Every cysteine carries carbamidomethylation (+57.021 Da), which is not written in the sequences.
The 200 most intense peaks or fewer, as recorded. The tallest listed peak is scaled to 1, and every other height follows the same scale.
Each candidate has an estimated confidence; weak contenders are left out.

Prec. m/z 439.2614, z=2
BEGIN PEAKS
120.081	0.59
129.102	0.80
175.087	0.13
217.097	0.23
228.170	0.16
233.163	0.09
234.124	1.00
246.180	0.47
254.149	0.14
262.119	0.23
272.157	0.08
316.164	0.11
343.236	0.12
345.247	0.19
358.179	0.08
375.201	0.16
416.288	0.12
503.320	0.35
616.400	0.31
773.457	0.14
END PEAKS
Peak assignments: [(246.180, "y2"), (345.247, "y3"), (416.288, "y4"), (503.320, "y5"), (616.400, "y6"), (262.119, "b2"), (375.201, "b3"), (228.170, "y2-H2O"), (358.179, "b3-NH3"), (234.124, "a2"), (254.149, "internal LSA-H2O"), (272.157, "internal LSA"), (120.081, "immonium F")]
Assignment: NFLSAVKV (99%)
Modifications: none | Molecular formula: C41H68N10O11 | Precursor mass error: +1.5 ppm | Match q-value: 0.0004 | Source protein: Bridging integrator 2 (BIN2, Q9UBW5) | Taxon: Homo sapiens

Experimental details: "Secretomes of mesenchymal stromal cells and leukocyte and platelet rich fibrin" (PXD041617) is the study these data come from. Sampled organism(s): Homo sapiens. Conditions of this sample: material: L-PRF conditioned medium; extract: conditioned medium, 3 kDa ultrafiltration. Proteolysis: trypsin. Instrument: LTQ Orbitrap Elite; fragmentation: HCD.